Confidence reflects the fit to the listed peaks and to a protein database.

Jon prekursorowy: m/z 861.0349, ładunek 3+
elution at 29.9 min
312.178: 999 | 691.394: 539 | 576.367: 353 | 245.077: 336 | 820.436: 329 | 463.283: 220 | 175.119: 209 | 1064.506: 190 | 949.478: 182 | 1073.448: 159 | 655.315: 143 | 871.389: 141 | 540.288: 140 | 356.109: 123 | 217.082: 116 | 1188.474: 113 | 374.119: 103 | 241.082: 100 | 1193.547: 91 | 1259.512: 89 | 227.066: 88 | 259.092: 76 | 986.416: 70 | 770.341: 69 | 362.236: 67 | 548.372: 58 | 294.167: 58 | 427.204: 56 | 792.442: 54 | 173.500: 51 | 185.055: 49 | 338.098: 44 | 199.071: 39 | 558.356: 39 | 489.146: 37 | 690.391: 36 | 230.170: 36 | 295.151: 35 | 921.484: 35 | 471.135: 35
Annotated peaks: [(175.119, "y1"), (199.071, "int. DT-H2O"), (217.082, "int. DT"), (227.066, "int. DE-H2O"), (241.082, "int. EE-H2O"), (245.077, "int. DE"), (259.092, "int. EE"), (294.167, "y2-H2O"), (295.151, "y2-NH3"), (312.178, "y2"), (356.109, "int. DEE-H2O"), (362.236, "b1"), (374.119, "int. DEE"), (427.204, "y3"), (463.283, "b2"), (489.146, "int. DEED"), (540.288, "y4"), (548.372, "a3"), (558.356, "b3-H2O"), (576.367, "b3"), (655.315, "y5"), (691.394, "b4"), (770.341, "y6"), (792.442, "a5"), (820.436, "b5"), (871.389, "y7"), (921.484, "a6"), (949.478, "b6"), (986.416, "y8"), (1064.506, "b7"), (1073.448, "y9"), (1188.474, "y10"), (1193.547, "b8"), (1259.512, "y11")]
First choice: [+304.2071]-GTLDEEDEEADSDTDDIDHR, 0.99
Mods: a TMTpro tag on the N-terminus; Matched intensity: 96%; Bonds covered: 19 of 19; Source protein: GPN-loop GTPase (Gpn1, A0A8I6ATM7); Residues: 328-347; Observed mass: 2580.083 Da

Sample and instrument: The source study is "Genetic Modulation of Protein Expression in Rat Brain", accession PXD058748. The sample analysed here came from Rattus norvegicus. Conditions of this sample: material: whole brain. The enzyme used for digestion was trypsin. These are HCD spectra acquired on Orbitrap Fusion.